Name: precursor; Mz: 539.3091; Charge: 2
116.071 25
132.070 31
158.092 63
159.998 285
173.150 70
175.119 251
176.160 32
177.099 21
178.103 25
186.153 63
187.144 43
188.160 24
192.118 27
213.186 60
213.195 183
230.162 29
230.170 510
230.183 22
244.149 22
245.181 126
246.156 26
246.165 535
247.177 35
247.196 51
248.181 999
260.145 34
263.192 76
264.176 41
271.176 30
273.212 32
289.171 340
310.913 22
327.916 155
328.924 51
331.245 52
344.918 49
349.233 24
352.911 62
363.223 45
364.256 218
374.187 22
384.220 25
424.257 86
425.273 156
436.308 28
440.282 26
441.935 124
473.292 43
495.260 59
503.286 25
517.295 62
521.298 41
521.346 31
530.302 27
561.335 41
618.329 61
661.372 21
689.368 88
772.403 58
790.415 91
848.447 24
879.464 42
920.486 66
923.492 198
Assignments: y1 +R 175.119; y5 561.335; b4 618.329; b5 +A 689.368; b6 +T 790.415; y1-NH3 158.092; y2-NH3 271.176; b6-H2O 772.403; a5 661.372; parent-H2O^2 530.302; tag ion 230.170
Leading candidate: (tmt)-GTETATIR
Confidence: 0.90
Formula: C42[13C]4H81N12[15N]O16; Calculated mass: 1076.6029 Da; Error: +0.7 ppm; Neutral mass: 1076.604 Da

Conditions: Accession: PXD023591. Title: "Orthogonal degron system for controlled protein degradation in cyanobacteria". Source species: Synechococcus elongatus PCC 7942 = FACHB-805. Experimental condition: strain: PCC 7942; method: TMT labelling, nanoLC-MS/MS Q Exactive HF-X, HCD DDA; mixed conditions: uninduced, 2 h induced, 4 h induced degron system (3 replicates each). The protein sample was treated with trypsin for digestion.